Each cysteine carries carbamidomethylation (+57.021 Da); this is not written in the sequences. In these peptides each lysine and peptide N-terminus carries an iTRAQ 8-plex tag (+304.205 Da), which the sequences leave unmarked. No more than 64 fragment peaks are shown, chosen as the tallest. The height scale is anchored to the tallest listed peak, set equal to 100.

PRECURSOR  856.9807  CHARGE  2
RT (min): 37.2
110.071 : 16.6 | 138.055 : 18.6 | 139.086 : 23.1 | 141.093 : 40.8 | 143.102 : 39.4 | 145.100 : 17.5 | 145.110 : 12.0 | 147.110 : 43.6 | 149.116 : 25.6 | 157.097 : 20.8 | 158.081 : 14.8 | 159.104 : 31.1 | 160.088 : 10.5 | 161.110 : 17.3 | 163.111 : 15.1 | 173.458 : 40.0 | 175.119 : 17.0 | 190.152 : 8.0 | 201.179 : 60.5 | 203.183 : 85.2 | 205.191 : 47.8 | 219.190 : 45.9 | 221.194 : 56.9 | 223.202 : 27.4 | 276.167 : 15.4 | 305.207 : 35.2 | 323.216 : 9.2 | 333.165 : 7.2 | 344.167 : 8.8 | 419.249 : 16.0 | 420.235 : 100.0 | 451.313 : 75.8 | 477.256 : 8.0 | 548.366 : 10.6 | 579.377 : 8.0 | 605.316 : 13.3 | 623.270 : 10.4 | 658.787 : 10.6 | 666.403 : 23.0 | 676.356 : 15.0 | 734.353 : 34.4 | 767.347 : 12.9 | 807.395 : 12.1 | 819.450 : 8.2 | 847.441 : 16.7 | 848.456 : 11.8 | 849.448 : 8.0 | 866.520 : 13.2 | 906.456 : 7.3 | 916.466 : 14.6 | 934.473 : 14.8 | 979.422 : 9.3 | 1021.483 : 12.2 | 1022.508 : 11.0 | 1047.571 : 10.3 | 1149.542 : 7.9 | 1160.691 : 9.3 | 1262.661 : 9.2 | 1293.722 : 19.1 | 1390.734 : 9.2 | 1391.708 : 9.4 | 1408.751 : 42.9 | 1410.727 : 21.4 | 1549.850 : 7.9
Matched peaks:
420.235  b1
451.313  y1
477.256  b2
579.377  y2
605.316  b3
666.403  y3
734.353  b4
819.450  a5
847.441  b5
848.456  parent-NH3++
866.520  y5
916.466  b6-H2O
934.473  b6
1047.571  b7
1262.661  b9
1293.722  y9
Call: DGQELSLSQK
Confidence in the match: 99%
Alternatives: nothing close
Formula: C59[13C]14H125N19[15N]2O25
Calculated monoisotopic mass: 1711.9566 Da
Mass error: -5.7 ppm
Bond coverage: 9 of 9
Protein match: Titin (A0A480SN35)
Measured neutral mass: 1711.947 Da

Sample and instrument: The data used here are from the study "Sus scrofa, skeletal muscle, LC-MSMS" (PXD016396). Taxon: Sus scrofa domesticus. Experimental condition: run type: fraction series; strain: Duroc x Landrace x Large White crossbred; material: longissimus dorsi skeletal muscle; multiplexed diets: control (1.31% lysine), lysine deficiency (0.83% lysine), lysine rescue, pooled reference; fraction: 8. Proteins were proteolysed with trypsin. The fragmentation method was HCD, and the measurements were made on Orbitrap Fusion.